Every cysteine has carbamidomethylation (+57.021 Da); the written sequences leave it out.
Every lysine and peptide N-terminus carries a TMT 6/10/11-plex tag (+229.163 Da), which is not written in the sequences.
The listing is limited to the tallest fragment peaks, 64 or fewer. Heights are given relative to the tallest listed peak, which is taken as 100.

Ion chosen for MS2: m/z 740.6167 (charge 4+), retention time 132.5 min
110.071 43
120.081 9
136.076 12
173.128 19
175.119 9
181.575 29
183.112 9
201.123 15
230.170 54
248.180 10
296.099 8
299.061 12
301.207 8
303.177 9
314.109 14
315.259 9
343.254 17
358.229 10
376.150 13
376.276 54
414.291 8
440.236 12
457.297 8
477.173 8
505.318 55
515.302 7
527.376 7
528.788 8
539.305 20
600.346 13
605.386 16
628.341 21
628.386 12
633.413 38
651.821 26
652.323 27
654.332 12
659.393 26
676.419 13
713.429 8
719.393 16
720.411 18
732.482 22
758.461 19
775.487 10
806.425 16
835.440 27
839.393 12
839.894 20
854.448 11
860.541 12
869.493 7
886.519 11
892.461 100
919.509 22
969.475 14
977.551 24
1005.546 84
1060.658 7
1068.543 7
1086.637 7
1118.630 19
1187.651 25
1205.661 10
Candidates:
* QVFDSLHMDPYDLTVDSLDVHAGR: firm
Mods: only the fixed ones
Precursor mass error: -0.3 ppm
Intensity explained: 32%
Bonds covered: 16 of 23
From protein: AMP deaminase 3 (Ampd3, O08739)
Residues: 356-379
Taxon: Mus musculus
Measured neutral mass: 2958.438 Da
Stretches of unproven order: F3-D4, M8-D9, P10-D12, L13-T14, S17-L18, A22-G23
Fragment annotation:
ion	m/z
y1	175.119
y3	303.177
y4	440.236
y5	539.305
y6	654.332
y8	854.448
y9	969.475
y10	1068.543
b1	358.229
b2	457.297
b4	719.393
b5	806.425
b6	919.509
b7^2	528.788
b9^2	651.821
b12^2	839.393
int. DPY	376.150
immonium H	110.071
immonium F	120.081
immonium Y	136.076
cleaved tag	230.170
b9^2 iso1	652.323
b12^2 iso1	839.894

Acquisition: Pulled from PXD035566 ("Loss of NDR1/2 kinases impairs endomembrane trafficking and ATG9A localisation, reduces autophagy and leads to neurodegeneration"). Sample: Mus musculus. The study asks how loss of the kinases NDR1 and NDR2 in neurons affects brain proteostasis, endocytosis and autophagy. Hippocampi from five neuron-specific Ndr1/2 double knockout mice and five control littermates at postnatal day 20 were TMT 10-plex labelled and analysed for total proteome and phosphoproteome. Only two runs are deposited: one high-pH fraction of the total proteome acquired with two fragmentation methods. Conditions of this sample: strain: C57BL/6J background; material: hippocampus; time: postnatal day 20; extract: total proteome (phospho-enrichment flow-through), high-pH reversed-phase fraction; tmt mix: 5 control and 5 Ndr1/2 double knockout hippocampi; fraction: high-pH fraction 4. Protease for the digest: trypsin. Which instrument and fragmentation? Orbitrap Eclipse and HCD.